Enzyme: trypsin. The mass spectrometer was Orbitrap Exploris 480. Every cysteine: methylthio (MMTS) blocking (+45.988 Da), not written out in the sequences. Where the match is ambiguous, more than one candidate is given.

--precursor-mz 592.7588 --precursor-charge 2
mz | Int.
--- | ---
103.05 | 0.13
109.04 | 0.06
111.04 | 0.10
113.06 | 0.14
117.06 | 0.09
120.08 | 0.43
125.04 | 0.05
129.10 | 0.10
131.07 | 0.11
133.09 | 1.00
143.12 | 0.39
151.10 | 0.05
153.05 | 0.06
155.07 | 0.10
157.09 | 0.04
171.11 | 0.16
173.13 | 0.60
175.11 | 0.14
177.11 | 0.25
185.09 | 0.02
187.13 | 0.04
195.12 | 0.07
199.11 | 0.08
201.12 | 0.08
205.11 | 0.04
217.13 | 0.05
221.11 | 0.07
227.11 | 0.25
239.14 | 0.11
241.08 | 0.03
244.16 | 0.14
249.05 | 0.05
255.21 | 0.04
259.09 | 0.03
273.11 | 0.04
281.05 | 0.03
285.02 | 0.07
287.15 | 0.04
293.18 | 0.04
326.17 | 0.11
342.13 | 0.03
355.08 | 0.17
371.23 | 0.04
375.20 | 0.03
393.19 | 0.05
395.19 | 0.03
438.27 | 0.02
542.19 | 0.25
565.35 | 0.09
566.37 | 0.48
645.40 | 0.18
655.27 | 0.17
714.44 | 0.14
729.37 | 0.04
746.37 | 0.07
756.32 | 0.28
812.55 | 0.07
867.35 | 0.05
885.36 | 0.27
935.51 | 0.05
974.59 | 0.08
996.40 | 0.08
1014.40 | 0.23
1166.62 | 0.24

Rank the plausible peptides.
GLEETICSMR (confident)

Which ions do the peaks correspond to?
ion	m/z
a2	143.12
y6	756.32
y7	885.36
y4	542.19
y8	1014.40
y5	655.27
b2	171.11
y8-H2O	996.40
y7-H2O	867.35
y3	393.19

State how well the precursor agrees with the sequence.
Against the calculated m/z of 592.7591, the error is -0.4 ppm.

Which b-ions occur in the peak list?
b2.

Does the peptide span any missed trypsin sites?
Zero.

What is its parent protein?
12S seed storage protein CRC (CRC, Q96318), residues 334 to 343; number of other genes with the same peptide: 1.